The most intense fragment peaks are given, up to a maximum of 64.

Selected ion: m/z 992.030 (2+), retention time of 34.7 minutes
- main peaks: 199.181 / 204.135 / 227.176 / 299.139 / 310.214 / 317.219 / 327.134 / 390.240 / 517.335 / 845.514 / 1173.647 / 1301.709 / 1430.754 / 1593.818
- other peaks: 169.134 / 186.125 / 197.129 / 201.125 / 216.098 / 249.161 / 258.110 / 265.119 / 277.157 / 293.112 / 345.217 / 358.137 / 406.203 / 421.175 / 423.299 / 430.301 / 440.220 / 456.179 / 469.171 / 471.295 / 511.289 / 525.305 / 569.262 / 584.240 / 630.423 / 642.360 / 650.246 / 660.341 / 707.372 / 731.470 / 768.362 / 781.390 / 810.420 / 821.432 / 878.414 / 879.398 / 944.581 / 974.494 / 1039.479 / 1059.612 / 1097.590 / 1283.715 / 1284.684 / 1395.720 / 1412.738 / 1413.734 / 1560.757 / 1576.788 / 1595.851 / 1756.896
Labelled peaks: 204.135 is y(2), 317.219 is y(3), 430.301 is y(4), 517.335 is y(5), 630.423 is y(6), 731.470 is y(7), 845.514 is y(8), 944.581 is y(9), 1059.612 is y(10), 1173.647 is y(11), 1301.709 is y(12), 1430.754 is y(13), 1593.818 is y(14), 1756.896 is y(15), 227.176 is b(2), 390.240 is b(3), 1039.479 is b(8), 186.125 is y(2)-H2O, 1283.715 is y(12)-H2O, 1284.684 is y(12)-NH3, 642.360 is y(12)-H2O²⁺, 1412.738 is y(13)-H2O, 1413.734 is y(13)-NH3, 707.372 is y(13)-NH3²⁺, 1576.788 is y(14)-NH3, 199.181 is a(2), 201.125 is internal IS, 216.098 is internal NT, 249.161 is internal LY-CO, 258.110 is internal EQ, 265.119 is internal YE-CO, 277.157 is internal LY, 293.112 is internal YE, 299.139 is internal YY-CO, 327.134 is internal YY, 358.137 is internal QND, 421.175 is internal YEQ, 440.220 is internal LYY, 456.179 is internal YYE, 569.262 is internal LYYE, 584.240 is internal YYEQ
First choice: ILYYEQNDVNTISLIGK (confident)
Modified residues: none; Chemical formula: C90H143N21O29; Observed mass: 1982.045 Da

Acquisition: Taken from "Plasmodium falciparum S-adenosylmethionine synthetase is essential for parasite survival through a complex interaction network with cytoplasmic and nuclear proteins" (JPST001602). Experimental condition: organism: Plasmodium falciparum; strain: NF54; extract: streptavidin pull-down of biotinylated proteins; method: nanoLC-MS/MS Orbitrap Exploris 480 DDA positive mode. Protease: trypsin. These are HCD spectra.